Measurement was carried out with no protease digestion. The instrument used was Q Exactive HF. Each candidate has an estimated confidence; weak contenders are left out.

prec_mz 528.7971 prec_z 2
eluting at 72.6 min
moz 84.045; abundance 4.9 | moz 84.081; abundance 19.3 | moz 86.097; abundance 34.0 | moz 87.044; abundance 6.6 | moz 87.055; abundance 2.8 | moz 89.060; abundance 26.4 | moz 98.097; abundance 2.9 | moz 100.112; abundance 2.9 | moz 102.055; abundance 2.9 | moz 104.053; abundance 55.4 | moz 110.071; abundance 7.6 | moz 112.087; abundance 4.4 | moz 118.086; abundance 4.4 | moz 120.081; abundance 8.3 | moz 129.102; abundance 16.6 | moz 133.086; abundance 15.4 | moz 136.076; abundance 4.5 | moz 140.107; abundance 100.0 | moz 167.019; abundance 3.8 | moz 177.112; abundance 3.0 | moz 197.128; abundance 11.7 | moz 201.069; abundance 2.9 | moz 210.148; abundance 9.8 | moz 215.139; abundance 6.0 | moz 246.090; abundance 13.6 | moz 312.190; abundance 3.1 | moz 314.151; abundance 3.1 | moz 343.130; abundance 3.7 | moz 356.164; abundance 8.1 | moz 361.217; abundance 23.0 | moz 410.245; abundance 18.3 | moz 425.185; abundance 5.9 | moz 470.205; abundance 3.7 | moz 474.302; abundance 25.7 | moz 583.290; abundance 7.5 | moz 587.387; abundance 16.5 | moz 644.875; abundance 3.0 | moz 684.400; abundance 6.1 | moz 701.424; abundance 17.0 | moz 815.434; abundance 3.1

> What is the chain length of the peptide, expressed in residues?
Its length is 9 residues.

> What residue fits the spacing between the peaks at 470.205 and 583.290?
That is a gap of 113.085, so it matches leucine or isoleucine (L/I) (residue mass 113.084).

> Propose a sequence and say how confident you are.
(-17.03)-QLMNLIRSV
Assignment confidence: 0.99

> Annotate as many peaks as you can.
  118.086 y(1)
  361.217 y(3)
  474.302 y(4)
  587.387 y(5)
  701.424 y(6)
  356.164 b(3)
  470.205 b(4)
  583.290 b(5)
  684.400 y(6)-NH3
  815.434 y(7)-NH3
  84.045 a(1)
  197.128 a(2)
  246.090 int MN
  86.097 imm L/I
  87.055 imm N
  104.053 imm M
  112.087 imm R-NH3

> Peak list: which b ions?
b3, b4 and b5.